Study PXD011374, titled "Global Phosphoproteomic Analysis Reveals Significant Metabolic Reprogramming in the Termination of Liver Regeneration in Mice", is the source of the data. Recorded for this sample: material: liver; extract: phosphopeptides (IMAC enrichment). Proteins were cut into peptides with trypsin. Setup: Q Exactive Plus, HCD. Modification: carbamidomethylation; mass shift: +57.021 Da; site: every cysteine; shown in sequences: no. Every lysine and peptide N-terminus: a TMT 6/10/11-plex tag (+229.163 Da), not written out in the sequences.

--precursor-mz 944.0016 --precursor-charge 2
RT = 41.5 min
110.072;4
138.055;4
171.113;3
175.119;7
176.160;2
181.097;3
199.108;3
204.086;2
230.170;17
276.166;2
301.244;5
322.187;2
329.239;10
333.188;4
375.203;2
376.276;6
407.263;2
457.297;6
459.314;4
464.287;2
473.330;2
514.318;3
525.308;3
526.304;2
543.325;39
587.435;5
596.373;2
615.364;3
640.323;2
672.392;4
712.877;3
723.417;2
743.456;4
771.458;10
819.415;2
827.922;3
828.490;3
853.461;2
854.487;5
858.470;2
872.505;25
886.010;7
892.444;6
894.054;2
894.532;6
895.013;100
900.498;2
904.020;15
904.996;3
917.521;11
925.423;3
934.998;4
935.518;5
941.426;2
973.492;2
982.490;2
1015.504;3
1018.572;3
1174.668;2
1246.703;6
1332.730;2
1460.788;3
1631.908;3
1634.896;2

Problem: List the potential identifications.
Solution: {"VQGTGVTPPPT(ph)PLGTR": 0.99}

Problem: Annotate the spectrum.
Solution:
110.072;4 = unassigned
138.055;4 = unassigned
171.113;3 = LG internal
175.119;7 = y1+
176.160;2 = unassigned
181.097;3 = TP-H2O internal
199.108;3 = TP internal
204.086;2 = unassigned
230.170;17 = cleaved tag
276.166;2 = y2+
301.244;5 = a1+
322.187;2 = unassigned
329.239;10 = b1+
333.188;4 = y3+
375.203;2 = unassigned
376.276;6 = unassigned
407.263;2 = unassigned
457.297;6 = b2+
459.314;4 = unassigned
464.287;2 = unassigned
473.330;2 = unassigned
514.318;3 = b3+
525.308;3 = unassigned
526.304;2 = y5-NH3+
543.325;39 = y5+
587.435;5 = unassigned
596.373;2 = unassigned
615.364;3 = b4+
640.323;2 = unassigned
672.392;4 = b5+
712.877;3 = unassigned
723.417;2 = y7-H3PO4+
743.456;4 = unassigned
771.458;10 = b6+
819.415;2 = unassigned
827.922;3 = unassigned
828.490;3 = unassigned
853.461;2 = unassigned
854.487;5 = b7-H2O+
858.470;2 = unassigned
872.505;25 = b7+
886.010;7 = unassigned
892.444;6 = unassigned
894.054;2 = unassigned
894.532;6 = unassigned
895.013;100 = prec-H3PO4++
900.498;2 = unassigned
904.020;15 = unassigned
904.996;3 = unassigned
917.521;11 = y9-H3PO4+
925.423;3 = unassigned
934.998;4 = prec-H2O++
935.518;5 = unassigned
941.426;2 = unassigned
973.492;2 = unassigned
982.490;2 = unassigned
1015.504;3 = y9+
1018.572;3 = y10-H3PO4+
1174.668;2 = y12-H3PO4+
1246.703;6 = b11-H3PO4+
1332.730;2 = y14-H3PO4+
1460.788;3 = y15-H3PO4+
1631.908;3 = unassigned
1634.896;2 = unassigned

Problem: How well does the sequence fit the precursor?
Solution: Calculated m/z: 944.0006; error: +1.1 ppm.

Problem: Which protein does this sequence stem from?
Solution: Pyridoxal-dependent decarboxylase domain-containing protein 1 (Pdxdc1, Q99K01), residues 681 to 696.